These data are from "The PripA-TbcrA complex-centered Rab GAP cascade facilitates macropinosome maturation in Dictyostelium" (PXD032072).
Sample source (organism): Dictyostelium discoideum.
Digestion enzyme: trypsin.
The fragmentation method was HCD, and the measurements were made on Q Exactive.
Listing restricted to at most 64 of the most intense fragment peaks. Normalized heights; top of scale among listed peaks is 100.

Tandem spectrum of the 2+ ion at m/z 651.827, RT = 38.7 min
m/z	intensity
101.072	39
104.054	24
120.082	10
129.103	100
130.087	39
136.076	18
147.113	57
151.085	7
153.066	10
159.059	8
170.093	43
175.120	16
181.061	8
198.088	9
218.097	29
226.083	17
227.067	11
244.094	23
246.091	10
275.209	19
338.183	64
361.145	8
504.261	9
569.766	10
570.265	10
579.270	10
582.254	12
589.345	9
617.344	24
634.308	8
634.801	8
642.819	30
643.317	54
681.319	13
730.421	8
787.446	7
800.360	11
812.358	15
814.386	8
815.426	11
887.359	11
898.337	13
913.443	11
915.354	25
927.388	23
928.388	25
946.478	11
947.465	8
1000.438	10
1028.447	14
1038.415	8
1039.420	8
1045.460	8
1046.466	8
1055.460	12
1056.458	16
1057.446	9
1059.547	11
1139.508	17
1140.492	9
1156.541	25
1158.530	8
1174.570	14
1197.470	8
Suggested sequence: QDLMEFEIKK, carrying a sodium ion in place of a proton (+21.982 Da) at an undetermined site
Posterior probability: 90%
Organism: Dictyostelium discoideum
What each peak is:
  147.113 y1
  275.209 y2
  815.426 y6
  946.478 y7
  1059.547 y8
  1174.570 y9
  244.094 b2
  915.354 b7
  1028.447 b8
  1156.541 b9
  129.103 y1-H2O
  130.087 y1-NH3
  579.270 y9-NH3^2
  226.083 b2-H2O
  227.067 b2-NH3
  898.337 b7-NH3
  1139.508 b9-NH3
  569.766 b9-H2O^2
  570.265 b9-NH3^2
  101.072 a1
  887.359 a7
  642.819 parent-H2O^2
  643.317 parent-NH3^2
  104.054 Imm-M
  120.082 Imm-F